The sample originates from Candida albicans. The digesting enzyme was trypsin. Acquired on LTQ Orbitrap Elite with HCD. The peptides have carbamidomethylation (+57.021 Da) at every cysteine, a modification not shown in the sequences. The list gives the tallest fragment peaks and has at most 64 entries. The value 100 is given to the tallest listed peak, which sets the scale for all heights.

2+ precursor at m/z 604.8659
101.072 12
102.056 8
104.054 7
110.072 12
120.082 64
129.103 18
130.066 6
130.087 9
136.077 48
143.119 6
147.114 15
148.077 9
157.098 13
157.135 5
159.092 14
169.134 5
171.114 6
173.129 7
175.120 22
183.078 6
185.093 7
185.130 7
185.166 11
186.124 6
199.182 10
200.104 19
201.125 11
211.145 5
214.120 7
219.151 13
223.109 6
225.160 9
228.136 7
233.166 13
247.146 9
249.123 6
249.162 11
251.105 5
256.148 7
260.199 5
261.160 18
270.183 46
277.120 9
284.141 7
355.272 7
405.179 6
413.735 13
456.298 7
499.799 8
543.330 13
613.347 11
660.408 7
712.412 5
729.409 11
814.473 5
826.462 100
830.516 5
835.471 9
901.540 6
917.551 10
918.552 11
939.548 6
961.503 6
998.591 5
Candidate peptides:
* VGIIPWSPLAR, probability 0.50
* VGIIPWSPIAR, probability 0.50
These differ only by I and L, which have the same mass.
Neutral mass: 1207.717 Da
Marked peaks (first sequence): a2 at 129.103, b2 at 157.098, imm(W) at 159.092, y1 at 175.120, b3 at 270.183, y7 2+ at 413.735, y4 at 456.298, y5 at 543.330, y6 at 729.409, y7 at 826.462, y8 at 939.548